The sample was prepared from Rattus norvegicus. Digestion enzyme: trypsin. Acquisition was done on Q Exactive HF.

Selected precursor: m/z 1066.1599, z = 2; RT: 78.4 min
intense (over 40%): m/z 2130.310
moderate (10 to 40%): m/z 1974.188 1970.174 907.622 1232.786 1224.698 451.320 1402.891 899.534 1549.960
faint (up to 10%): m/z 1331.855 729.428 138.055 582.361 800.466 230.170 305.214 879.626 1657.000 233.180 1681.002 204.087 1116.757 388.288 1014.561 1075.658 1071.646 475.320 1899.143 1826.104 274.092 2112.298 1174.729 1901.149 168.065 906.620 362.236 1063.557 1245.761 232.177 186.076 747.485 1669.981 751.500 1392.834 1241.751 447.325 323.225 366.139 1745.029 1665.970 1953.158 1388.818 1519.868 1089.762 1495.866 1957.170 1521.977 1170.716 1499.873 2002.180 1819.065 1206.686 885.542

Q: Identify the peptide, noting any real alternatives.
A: [TMTpro]-GLK[TMTpro]PLDVAFMK[TMTpro] (confident, 99%)

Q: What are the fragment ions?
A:
907.622: b3
1232.786: b6
1224.698: y8
451.320: y1
1402.891: b8
899.534: y5
1549.960: b9
1331.855: b7
729.428: y3
582.361: y2
800.466: y4
305.214: tag ion
879.626: a3
1657.000: y9
1681.002: b10
1014.561: y6
475.320: b2
362.236: b1
447.325: a2
1206.686: y8-H2O
885.542: y10 2+